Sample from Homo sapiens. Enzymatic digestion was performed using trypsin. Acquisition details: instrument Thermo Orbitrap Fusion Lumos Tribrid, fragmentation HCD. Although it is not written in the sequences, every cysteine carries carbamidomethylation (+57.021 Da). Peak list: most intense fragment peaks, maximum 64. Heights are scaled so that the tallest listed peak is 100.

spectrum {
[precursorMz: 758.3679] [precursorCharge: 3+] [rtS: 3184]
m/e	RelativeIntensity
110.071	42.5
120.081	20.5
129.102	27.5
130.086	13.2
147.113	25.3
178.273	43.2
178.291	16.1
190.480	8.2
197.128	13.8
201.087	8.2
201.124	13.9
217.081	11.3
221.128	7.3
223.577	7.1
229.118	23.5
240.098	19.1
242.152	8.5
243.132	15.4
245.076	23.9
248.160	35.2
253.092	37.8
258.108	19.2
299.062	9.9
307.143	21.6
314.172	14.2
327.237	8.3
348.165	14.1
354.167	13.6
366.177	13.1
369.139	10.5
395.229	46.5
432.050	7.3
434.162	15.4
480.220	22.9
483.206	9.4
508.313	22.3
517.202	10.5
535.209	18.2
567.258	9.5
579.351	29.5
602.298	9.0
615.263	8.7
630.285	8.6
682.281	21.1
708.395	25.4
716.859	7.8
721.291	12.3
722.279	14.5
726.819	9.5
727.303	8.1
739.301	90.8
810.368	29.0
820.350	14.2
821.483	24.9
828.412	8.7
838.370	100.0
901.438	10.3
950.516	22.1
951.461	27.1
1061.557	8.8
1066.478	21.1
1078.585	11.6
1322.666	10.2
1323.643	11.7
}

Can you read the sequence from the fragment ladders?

For precursor m/z 758.3679 and charge 3+: neutral mass 2272.082 Da.

Stepping through the y ions from the C-terminus, beginning from water plus a proton (19.018):
y1 147.113: +128.095 = K
y2 248.160: +101.047 = T
y3 395.229: +147.069 = F
y4 508.313: +113.084 = L/I
y5 579.351: +71.038 = A
y6 708.395: +129.044 = E
y7 821.483: +113.088 = L/I
y8 950.516: +129.033 = E
y9 1078.585: +128.069 = Q
y11 1322.666: +244.081 = tentatively D + E, or M(+15.99) + P, order unknown
Gap between the last y ion and the whole peptide (MH+): 950.42 = a stretch that the mass alone does not identify

b ions read from the N-terminal end; the starting point is a proton (1.007):
b2 253.092: +252.085 = tentatively D + H, order unknown
b3 366.177: +113.085 = L/I
b4 480.220: +114.043 = N
b5 567.258: +87.038 = S
b6 682.281: +115.023 = D
b7 739.301: +57.020 = G
b8 838.370: +99.069 = V
b9 951.461: +113.091 = L/I
b10 1066.478: +115.017 = D

Given the precursor mass, the b ion at 1066.478 and the y ion at 1078.585 break bonds that are 129.03 apart: E

Combined: [252.085 Da]LNSDGVLDEQELEALFTK. These steps give only the mass of each gap. L stands for leucine or isoleucine, which have the same mass.

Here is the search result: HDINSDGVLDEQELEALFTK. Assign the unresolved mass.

HD weighs 252.086, for the gap of 252.085.
Total: 2272.086 Da calculated, 2272.082 Da from the precursor.

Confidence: very strong, 99%
Ion assignments:
110.071  imm(H)
120.081  imm(F)
129.102  y1-H2O
130.086  y1-NH3
147.113  y1
201.087  internal-EA
201.124  internal-DI-CO
217.081  internal-DE-CO
229.118  internal-DI
240.098  internal-EQ-H2O
243.132  internal-EL
245.076  internal-DE
248.160  y2
253.092  b2
258.108  internal-EQ
314.172  internal-LEA
348.165  b3-H2O
366.177  b3
395.229  y3
480.220  b4
508.313  y4
567.258  b5
579.351  y5
682.281  b6
708.395  y6
721.291  b7-H2O
722.279  b7-NH3
726.819  b13++
739.301  b7
820.350  b8-H2O
821.483  y7
838.370  b8
950.516  y8
951.461  b9
1061.557  y9-NH3
1066.478  b10
1078.585  y9
1322.666  y11